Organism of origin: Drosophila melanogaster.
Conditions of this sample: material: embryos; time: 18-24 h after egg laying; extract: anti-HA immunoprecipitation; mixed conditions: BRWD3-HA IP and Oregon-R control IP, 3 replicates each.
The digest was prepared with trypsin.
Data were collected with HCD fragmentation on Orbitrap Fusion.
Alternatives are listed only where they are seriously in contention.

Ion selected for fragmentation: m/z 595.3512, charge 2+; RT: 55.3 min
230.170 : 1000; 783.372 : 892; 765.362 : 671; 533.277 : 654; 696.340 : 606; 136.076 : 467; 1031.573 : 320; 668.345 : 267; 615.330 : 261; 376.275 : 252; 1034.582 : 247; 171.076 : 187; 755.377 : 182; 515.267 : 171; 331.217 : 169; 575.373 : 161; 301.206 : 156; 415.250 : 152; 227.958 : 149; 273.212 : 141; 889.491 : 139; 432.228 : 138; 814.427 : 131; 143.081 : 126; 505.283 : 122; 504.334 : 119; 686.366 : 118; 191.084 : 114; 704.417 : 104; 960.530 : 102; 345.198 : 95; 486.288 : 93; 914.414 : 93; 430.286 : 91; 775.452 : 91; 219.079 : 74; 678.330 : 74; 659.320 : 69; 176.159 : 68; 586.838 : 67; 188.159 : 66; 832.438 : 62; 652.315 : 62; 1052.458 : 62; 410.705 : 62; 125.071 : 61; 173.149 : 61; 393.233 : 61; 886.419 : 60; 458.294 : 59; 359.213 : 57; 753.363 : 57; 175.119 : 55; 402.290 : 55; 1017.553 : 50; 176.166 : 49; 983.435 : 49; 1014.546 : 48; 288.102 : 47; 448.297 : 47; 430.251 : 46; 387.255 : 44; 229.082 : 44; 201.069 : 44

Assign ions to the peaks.
tag ion (230.170) | a1 (273.212) | b1 (301.206) | y1 (376.275) | a2 (387.255) | b2 (415.250) | a3 (458.294) | b3 (486.288) | y2 (504.334) | y3 (575.373) | parent-NH3++ (586.838) | b4 (615.330) | b5 (686.366) | y4 (704.417) | y5 (775.452) | b6 (814.427) | y6 (889.491)

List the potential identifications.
{"(tmt)-ANAEAQK(tmt)": "firm"}

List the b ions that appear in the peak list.
b1, b2, b3, b4, b5 and b6.

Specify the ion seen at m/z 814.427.
mz=814.427; ion=b6; description=the first 6 residues (ANAEAQ), charge 1+